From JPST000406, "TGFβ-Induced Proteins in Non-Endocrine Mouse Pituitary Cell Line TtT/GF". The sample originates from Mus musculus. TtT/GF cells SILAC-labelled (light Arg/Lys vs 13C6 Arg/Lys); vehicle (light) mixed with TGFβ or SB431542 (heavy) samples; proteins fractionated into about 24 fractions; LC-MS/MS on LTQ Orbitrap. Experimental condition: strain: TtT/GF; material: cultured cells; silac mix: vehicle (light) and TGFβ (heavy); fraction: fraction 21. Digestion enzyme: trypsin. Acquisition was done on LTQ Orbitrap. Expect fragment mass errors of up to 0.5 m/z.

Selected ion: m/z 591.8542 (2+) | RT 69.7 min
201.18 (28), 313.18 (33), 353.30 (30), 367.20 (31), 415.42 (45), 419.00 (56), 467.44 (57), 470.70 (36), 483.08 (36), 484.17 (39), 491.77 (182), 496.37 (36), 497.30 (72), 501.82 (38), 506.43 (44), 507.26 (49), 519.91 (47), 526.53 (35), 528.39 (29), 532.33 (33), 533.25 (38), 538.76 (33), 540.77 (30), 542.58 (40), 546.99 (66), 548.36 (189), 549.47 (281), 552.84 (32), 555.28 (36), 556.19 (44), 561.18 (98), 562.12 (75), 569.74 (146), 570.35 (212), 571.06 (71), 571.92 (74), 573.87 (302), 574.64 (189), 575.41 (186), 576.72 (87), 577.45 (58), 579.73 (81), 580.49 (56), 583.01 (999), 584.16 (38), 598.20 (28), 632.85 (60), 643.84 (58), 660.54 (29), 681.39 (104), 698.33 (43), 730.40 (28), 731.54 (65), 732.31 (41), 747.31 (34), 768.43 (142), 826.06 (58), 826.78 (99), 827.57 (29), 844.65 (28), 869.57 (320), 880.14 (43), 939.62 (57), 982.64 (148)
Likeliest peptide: SLLTSTINSIK(+6), 0.99
Modified residues: a heavy SILAC label on K11
Explained intensity: 39%
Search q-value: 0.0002
Source protein: Unconventional myosin-Va (Myo5a, Q99104)
Residues: 1529-1539
Peak labels:
201.18 28 b(2)
313.18 33 unassigned
353.30 30 y(3)
367.20 31 unassigned
415.42 45 b(4)
419.00 56 unassigned
467.44 57 y(4)
470.70 36 unassigned
483.08 36 unassigned
484.17 39 unassigned
491.77 182 y(9)^2+
496.37 36 unassigned
497.30 72 unassigned
501.82 38 unassigned
506.43 44 unassigned
507.26 49 unassigned
519.91 47 unassigned
526.53 35 unassigned
528.39 29 unassigned
532.33 33 unassigned
533.25 38 unassigned
538.76 33 unassigned
540.77 30 unassigned
542.58 40 unassigned
546.99 66 unassigned
548.36 189 y(10)^2+
549.47 281 unassigned
552.84 32 unassigned
555.28 36 unassigned
556.19 44 unassigned
561.18 98 unassigned
562.12 75 unassigned
569.74 146 unassigned
570.35 212 unassigned
571.06 71 unassigned
571.92 74 unassigned
573.87 302 unassigned
574.64 189 unassigned
575.41 186 unassigned
576.72 87 unassigned
577.45 58 unassigned
579.73 81 unassigned
580.49 56 unassigned
583.01 999 prec-H2O^2+
584.16 38 unassigned
598.20 28 unassigned
632.85 60 unassigned
643.84 58 unassigned
660.54 29 unassigned
681.39 104 y(6)
698.33 43 b(7)-H2O
730.40 28 unassigned
731.54 65 unassigned
732.31 41 unassigned
747.31 34 unassigned
768.43 142 y(7)
826.06 58 unassigned
826.78 99 unassigned
827.57 29 unassigned
844.65 28 unassigned
869.57 320 y(8)
880.14 43 unassigned
939.62 57 unassigned
982.64 148 y(9)